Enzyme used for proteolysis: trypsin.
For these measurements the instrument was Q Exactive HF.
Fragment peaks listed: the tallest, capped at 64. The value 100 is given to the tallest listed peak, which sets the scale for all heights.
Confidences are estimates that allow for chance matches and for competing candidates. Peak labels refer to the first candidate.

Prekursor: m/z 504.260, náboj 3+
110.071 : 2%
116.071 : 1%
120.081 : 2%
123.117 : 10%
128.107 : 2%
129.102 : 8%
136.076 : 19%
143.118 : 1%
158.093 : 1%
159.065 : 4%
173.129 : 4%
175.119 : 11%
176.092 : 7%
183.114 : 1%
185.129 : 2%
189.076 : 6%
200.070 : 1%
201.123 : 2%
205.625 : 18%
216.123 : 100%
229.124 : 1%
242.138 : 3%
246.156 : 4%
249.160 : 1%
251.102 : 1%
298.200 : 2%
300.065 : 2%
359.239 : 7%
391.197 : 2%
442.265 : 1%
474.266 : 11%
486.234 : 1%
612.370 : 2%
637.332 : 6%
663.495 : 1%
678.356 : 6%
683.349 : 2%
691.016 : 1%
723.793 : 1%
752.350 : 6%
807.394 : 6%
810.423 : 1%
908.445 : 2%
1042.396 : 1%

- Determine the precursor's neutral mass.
  Computed: 1509.758 Da. Method: (m/z − 1.00728) × 3.

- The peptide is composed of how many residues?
  Number of residues: 13.

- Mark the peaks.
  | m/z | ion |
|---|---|
| 175.119 | y1 +R |
| 246.156 | y2 +A |
| 359.239 | y3 +I |
| 474.266 | y4 +D |
| 637.332 | y5 +Y |
| 752.350 | y6 +D |
| 442.265 | b4 |
| 612.370 | b6 +LG |
| 158.093 | y1-NH3 |
| 229.124 | y4-NH3²⁺ |
| 136.076 | imm Y |

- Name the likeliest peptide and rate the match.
  KLAELGM(ox)DYDIAR
How sure: 99%